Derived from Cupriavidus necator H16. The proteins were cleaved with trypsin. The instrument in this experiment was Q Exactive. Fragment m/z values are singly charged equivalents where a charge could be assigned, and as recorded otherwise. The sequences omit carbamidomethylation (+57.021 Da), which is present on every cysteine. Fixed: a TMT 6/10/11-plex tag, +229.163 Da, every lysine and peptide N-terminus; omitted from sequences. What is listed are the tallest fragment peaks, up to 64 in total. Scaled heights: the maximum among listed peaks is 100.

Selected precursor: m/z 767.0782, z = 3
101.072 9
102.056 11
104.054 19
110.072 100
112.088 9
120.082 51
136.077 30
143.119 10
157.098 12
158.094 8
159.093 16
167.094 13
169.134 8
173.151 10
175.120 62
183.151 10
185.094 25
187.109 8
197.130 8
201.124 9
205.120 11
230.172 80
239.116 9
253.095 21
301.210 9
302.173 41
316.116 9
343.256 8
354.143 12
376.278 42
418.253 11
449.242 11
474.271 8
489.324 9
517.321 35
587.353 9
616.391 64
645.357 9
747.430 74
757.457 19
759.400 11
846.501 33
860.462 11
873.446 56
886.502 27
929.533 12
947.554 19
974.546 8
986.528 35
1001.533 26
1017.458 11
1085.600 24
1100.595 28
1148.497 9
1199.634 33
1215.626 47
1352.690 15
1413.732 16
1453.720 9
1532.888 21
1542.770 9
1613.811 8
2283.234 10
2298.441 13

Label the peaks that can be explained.
102.056 imm E | 104.054 imm M | 110.072 imm H | 112.088 imm R-NH3 | 158.094 y1-NH3 | 175.120 y1 | 201.124 internal TV | 230.172 whole tag | 239.116 internal TH | 253.095 internal HD | 316.116 internal DEA | 354.143 internal THD | 418.253 b2 | 474.271 y4 | 489.324 a3 | 517.321 b3 | 587.353 y5 | 616.391 b4 | 747.430 b5 | 757.457 y7 | 846.501 b6 | 886.502 y8 | 929.533 b7-H2O | 947.554 b7 | 1001.533 y9 | 1100.595 y10 | 1199.634 b9 | 1215.626 y11 | 1352.690 y12 | 1413.732 b11 | 1453.720 y13 | 1542.770 b12 | 1613.811 b13

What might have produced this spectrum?
STVVMVTHDVDEAVLLADR
Conf.: 99%

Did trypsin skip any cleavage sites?
Zero.

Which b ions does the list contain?
b2, b3, b4, b5, b6, b7, b9, b11, b12 and b13.

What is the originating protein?
ABC transporter ATP-binding protein (H16_A0357, Q0KER3), residues 190 to 208.

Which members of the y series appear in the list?
y1, y4, y5, y7, y8, y9, y10, y11, y12 and y13.